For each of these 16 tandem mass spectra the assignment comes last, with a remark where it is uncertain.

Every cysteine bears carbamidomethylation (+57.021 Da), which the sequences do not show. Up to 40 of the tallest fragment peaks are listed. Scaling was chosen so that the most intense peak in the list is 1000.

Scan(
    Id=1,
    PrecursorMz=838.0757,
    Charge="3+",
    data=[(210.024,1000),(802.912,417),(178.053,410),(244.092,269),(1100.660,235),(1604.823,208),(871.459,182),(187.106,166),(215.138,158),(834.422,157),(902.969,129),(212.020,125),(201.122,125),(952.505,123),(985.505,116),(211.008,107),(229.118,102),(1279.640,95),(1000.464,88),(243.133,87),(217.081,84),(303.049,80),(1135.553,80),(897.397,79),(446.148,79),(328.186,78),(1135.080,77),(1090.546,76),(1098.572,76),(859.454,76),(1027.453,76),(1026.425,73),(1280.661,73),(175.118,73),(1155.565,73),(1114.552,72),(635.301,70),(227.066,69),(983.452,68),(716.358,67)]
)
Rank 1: DQSDYVSIPVEGPYKPVHYRY [fairly confident, 90%]
Modified residues: none | Share of listed intensity explained: 26% | Backbone bonds with an ion: 7 of 20 | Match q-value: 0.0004
Peak labels: 802.912 y13^2; 244.092 b2; 1604.823 y13; 834.422 y6; 902.969 y15^2; 952.505 y16^2; 446.148 b4; 859.454 y14^2; 227.066 b2-NH3

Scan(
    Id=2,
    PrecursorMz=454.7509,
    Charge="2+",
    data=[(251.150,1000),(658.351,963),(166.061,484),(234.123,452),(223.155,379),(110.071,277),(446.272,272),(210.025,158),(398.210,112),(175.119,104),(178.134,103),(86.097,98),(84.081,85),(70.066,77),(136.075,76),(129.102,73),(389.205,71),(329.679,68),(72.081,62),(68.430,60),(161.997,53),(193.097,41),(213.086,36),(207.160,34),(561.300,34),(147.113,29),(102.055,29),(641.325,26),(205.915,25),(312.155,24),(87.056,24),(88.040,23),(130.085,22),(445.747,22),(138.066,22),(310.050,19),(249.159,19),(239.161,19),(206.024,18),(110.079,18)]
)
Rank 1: LHPDVTAR [confident, 99%]
Modified residues: none | Share of listed intensity explained: 66% | Backbone bonds with an ion: 5 of 7 | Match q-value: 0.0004
Peak labels: 251.150 b2; 658.351 y6; 223.155 a2; 110.071 imm(H); 446.272 y4; 398.210 y7^2; 175.119 y1; 86.097 imm(L/I); 70.066 imm(P); 389.205 y7-H2O^2; 329.679 y6^2; 72.081 imm(V); 213.086 internal-PD; 561.300 y5; 641.325 y6-NH3; 312.155 internal-PDV; 88.040 imm(D); 445.747 prec-H2O^2

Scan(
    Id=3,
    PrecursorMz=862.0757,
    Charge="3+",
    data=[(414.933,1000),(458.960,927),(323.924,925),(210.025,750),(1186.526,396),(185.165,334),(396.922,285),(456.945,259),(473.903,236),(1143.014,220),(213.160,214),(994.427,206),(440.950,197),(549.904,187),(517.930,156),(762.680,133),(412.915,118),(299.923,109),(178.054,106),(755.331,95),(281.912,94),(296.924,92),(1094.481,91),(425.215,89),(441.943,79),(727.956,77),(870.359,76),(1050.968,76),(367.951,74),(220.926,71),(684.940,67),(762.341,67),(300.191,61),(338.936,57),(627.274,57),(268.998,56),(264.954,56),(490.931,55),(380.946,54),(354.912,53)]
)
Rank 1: LVSPSISNLRDESGQMDQSDYSR [fairly confident, 90%]
Modified residues: none | Share of listed intensity explained: 26% | Backbone bonds with an ion: 9 of 22 | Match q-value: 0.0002
Peak labels: 1186.526 y21^2; 185.165 a2; 1143.014 y20^2; 213.160 b2; 994.427 y17^2; 762.680 y20^3 isotope; 755.331 y6; 1094.481 y19^2; 425.215 y3; 870.359 y7; 1050.968 y18^2; 762.341 y20^3; 300.191 b3; 627.274 y5

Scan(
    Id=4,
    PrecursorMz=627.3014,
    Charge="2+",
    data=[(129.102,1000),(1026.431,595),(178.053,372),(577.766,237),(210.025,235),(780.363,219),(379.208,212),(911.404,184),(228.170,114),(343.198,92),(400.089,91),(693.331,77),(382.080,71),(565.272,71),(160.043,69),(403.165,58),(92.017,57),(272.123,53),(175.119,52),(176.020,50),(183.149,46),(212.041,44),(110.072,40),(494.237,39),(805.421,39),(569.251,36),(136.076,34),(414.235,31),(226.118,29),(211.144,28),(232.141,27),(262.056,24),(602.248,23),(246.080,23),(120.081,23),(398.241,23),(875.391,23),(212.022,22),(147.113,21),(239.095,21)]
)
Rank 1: VKDMSQADFGR [confident, 99%]
Modified residues: none | Share of listed intensity explained: 45% | Backbone bonds with an ion: 10 of 10 | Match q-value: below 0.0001
Peak labels: 1026.431 y9; 577.766 y10^2; 780.363 y7; 379.208 y3; 911.404 y8; 228.170 b2; 343.198 b3; 693.331 y6; 565.272 y5; 175.119 y1; 494.237 y4; 569.251 y10-NH3^2; 211.144 b2-NH3; 232.141 y2; 120.081 imm(F); 875.391 b8

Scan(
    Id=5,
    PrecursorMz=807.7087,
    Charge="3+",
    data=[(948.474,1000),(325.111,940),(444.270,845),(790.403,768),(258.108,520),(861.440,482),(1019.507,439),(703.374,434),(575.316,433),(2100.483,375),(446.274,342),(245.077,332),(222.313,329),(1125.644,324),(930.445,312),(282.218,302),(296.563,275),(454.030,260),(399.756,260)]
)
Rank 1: AADEAGQKDKDGDTASASQETVAR [fairly confident, 90%]
Modified residues: none | Share of listed intensity explained: 53% | Backbone bonds with an ion: 8 of 23 | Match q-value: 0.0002
Peak labels: 948.474 y9; 790.403 y7; 258.108 b3; 861.440 y8; 1019.507 y10; 703.374 y6; 575.316 y5; 446.274 y4; 245.077 internal-DE

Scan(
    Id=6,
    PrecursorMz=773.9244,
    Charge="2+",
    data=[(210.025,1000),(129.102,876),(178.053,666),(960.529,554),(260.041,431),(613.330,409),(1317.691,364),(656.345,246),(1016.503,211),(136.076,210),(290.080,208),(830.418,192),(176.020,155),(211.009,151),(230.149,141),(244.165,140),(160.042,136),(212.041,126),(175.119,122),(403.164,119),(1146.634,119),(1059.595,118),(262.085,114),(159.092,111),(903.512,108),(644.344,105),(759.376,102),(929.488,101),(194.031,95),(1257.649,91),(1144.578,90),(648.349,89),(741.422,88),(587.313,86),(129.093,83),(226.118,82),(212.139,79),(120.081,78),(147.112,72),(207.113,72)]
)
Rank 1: TKGNSVGGVVTCIVR [confident, 99%]
Modified residues: only the fixed ones | Share of listed intensity explained: 23% | Backbone bonds with an ion: 7 of 14 | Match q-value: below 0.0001
Peak labels: 960.529 y9; 1317.691 y13; 230.149 b2; 175.119 y1; 1146.634 y11; 1059.595 y10; 903.512 y8; 644.344 b7; 648.349 y5; 587.313 b6; 212.139 b2-H2O

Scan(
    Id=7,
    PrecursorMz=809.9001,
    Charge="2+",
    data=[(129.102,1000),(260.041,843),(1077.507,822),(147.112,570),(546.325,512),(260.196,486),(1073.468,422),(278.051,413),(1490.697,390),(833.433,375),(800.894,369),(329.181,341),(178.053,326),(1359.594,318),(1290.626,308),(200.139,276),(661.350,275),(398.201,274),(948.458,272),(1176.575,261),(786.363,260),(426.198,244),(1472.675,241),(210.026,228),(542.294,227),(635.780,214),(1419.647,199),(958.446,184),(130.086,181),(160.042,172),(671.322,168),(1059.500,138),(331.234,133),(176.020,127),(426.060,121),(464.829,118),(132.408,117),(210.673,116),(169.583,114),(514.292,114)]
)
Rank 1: KAENVEDTADQSAIK [confident, 99%]
Modified residues: none | Share of listed intensity explained: 74% | Backbone bonds with an ion: 12 of 14 | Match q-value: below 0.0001
Peak labels: 129.102 y1-H2O; 1077.507 y10; 147.112 y1; 546.325 y5; 260.196 y2; 1073.468 b10; 1490.697 y14; 833.433 y8; 800.894 prec-H2O^2; 329.181 b3; 1359.594 b13; 1290.626 y12; 200.139 b2; 661.350 y6; 948.458 y9; 1176.575 y11; 786.363 b7; 426.198 b4-NH3; 1472.675 b14; 542.294 b5; 635.780 b12-H2O^2; 1419.647 y13; 958.446 b9; 130.086 y1-NH3; 1059.500 y10-H2O; 331.234 y3

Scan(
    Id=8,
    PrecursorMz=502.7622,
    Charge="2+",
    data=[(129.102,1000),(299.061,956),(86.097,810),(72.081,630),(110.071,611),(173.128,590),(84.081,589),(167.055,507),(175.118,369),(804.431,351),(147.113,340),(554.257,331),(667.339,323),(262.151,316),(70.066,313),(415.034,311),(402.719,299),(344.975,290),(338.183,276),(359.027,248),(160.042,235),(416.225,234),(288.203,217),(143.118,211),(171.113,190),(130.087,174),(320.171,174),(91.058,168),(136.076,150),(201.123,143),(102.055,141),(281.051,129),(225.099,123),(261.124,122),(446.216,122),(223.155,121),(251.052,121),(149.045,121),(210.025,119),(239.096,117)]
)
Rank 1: LSHIYESR [confident, 99%]
Modified residues: none | Share of listed intensity explained: 35% | Backbone bonds with an ion: 6 of 7 | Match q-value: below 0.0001
Peak labels: 86.097 imm(L/I); 110.071 imm(H); 173.128 a2; 175.118 y1; 554.257 y4; 667.339 y5; 262.151 y2; 338.183 b3; 320.171 b3-H2O; 136.076 imm(Y); 201.123 b2; 102.055 imm(E); 446.216 y7^2

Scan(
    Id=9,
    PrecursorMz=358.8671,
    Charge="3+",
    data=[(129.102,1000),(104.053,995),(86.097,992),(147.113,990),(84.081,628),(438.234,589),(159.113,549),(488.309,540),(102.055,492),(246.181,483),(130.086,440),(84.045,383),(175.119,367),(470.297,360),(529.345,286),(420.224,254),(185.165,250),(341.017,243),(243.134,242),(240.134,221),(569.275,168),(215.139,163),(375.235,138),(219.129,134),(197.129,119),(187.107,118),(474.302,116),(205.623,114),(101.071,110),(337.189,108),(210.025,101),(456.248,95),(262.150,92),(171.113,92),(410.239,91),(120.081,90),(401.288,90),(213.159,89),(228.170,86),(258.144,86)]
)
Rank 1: EKPTMELVK [confident, 99%]
Modified residues: none | Share of listed intensity explained: 75% | Backbone bonds with an ion: 5 of 8 | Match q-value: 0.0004
Peak labels: 129.102 y1-H2O; 104.053 imm(M); 86.097 imm(L/I); 147.113 y1; 84.081 imm(K-NH3); 438.234 b4-H2O; 488.309 y4; 102.055 a1; 246.181 y2; 130.086 y1-NH3; 84.045 imm(E-H2O); 470.297 y4-H2O; 185.165 internal-LV-CO; 243.134 internal-EL; 240.134 b2-H2O; 569.275 b5-H2O; 215.139 internal-EL-CO; 337.189 b3-H2O; 456.248 b4; 213.159 internal-LV; 228.170 y2-H2O; 258.144 b2

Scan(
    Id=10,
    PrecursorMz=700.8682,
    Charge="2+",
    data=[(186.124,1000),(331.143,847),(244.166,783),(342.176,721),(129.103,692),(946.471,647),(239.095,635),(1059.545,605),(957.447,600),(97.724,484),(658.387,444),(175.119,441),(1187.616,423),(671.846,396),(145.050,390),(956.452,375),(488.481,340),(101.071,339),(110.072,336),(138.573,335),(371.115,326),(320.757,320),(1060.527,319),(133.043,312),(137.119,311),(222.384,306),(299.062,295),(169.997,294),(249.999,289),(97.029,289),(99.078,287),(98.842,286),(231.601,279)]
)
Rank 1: NVQICQGTQKPK [fairly confident, 90%]
Modified residues: only the fixed ones | Share of listed intensity explained: 40% | Backbone bonds with an ion: 5 of 11 | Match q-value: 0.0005
Peak labels: 186.124 a2; 244.166 y2; 342.176 b3; 129.103 y1-H2O; 946.471 y8; 1059.545 y9; 658.387 y6; 1187.616 y10; 101.071 imm(Q); 133.043 imm(C(cam))

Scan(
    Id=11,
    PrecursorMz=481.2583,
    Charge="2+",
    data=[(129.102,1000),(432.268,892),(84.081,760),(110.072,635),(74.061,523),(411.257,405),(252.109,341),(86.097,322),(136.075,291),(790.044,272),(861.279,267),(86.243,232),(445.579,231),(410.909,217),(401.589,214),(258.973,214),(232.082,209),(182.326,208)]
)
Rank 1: KSAGEGVWK [tentative, 60%]
Peak labels: 129.102 y1-H2O; 432.268 y3; 84.081 imm(K-NH3)

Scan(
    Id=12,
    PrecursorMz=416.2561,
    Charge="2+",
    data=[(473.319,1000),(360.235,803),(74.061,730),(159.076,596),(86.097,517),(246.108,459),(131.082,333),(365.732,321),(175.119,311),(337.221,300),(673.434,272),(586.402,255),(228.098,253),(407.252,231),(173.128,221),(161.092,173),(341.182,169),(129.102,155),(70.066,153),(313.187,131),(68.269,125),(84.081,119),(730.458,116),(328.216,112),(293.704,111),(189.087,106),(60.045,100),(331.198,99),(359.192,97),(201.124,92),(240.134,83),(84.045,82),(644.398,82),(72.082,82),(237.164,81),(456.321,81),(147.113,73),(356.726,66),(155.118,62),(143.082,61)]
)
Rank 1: TGSILGKR [confident, 99%]
Modified residues: none | Share of listed intensity explained: 84% | Backbone bonds with an ion: 6 of 7 | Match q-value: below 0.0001
Peak labels: 473.319 y4; 360.235 y3; 74.061 a1; 159.076 b2; 86.097 imm(L/I); 246.108 b3; 131.082 a2; 365.732 y7^2; 175.119 y1; 337.221 y6^2; 673.434 y6; 586.402 y5; 228.098 b3-H2O; 407.252 prec-H2O^2; 173.128 internal-SI-CO; 341.182 b4-H2O; 84.081 imm(K-NH3); 730.458 y7; 328.216 y6-H2O^2; 293.704 y5^2; 60.045 imm(S); 331.198 a4; 359.192 b4; 201.124 internal-SI; 237.164 y4^2; 356.726 y7-H2O^2

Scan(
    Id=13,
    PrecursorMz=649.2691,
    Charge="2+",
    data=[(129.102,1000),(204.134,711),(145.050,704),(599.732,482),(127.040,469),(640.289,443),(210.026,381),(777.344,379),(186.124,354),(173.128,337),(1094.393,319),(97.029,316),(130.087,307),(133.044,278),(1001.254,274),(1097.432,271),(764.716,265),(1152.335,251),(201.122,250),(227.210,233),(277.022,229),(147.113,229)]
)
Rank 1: VTCCHFSSDGK [confident, 99%]
Modified residues: only the fixed ones | Share of listed intensity explained: 63% | Backbone bonds with an ion: 6 of 10 | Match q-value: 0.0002
Peak labels: 129.102 y1-H2O; 204.134 y2; 599.732 y10^2; 640.289 y6; 777.344 y7; 186.124 y2-H2O; 173.128 a2; 1094.393 b9; 130.087 y1-NH3; 133.044 imm(C(cam)); 1097.432 y9; 201.122 b2; 147.113 y1

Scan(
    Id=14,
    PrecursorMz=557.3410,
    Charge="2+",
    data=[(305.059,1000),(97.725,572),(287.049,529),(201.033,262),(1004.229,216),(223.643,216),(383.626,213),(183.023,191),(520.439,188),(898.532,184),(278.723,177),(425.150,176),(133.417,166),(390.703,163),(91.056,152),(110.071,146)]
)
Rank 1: KSGNTLRIPK [tentative, 60%]
Peak labels: 898.532 y8

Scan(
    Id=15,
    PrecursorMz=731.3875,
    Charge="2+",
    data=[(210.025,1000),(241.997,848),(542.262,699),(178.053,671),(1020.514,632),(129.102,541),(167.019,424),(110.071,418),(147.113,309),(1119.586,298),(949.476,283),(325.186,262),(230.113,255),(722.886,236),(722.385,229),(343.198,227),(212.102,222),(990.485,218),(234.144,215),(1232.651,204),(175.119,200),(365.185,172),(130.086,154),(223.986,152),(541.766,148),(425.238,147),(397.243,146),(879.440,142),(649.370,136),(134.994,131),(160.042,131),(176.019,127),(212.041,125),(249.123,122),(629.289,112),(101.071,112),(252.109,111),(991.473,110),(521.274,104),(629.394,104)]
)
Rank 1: QTLVANADKGVMSK [confident, 99%]
Modified residues: none | Share of listed intensity explained: 42% | Backbone bonds with an ion: 9 of 13 | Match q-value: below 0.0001
Peak labels: 1020.514 y10; 129.102 y1-H2O; 147.113 y1; 1119.586 y11; 949.476 y9; 325.186 b3-H2O; 230.113 b2; 722.886 prec-H2O^2 isotope; 722.385 prec-H2O^2; 343.198 b3; 212.102 b2-H2O; 234.144 y2; 365.185 y3; 130.086 y1-NH3; 425.238 b4-NH3; 649.370 y6; 101.071 a1; 521.274 y5

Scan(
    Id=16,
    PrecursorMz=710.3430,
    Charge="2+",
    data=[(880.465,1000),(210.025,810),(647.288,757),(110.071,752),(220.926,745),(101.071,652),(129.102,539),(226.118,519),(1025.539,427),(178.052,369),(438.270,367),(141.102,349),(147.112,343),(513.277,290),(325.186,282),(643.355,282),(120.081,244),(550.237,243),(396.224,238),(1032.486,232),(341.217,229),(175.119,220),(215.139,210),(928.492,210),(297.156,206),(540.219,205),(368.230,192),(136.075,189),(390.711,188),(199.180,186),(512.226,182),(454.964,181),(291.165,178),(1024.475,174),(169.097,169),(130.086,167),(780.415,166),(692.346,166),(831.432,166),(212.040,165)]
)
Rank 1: EAMAHPYFAQVR [tentative, 60%]
Peak labels: 880.465 y7; 110.071 imm(H); 101.071 imm(Q); 120.081 imm(F); 175.119 y1; 540.219 b5; 136.075 imm(Y); 512.226 a5

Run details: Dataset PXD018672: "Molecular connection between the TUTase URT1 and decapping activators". Material from Arabidopsis thaliana was analysed. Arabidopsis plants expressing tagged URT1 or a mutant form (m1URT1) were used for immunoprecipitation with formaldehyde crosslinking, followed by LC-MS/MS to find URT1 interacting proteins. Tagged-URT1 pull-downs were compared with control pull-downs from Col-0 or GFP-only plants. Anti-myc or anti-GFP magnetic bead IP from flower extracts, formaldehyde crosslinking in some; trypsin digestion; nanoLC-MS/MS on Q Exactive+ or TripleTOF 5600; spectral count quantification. Proteins were proteolysed with trypsin.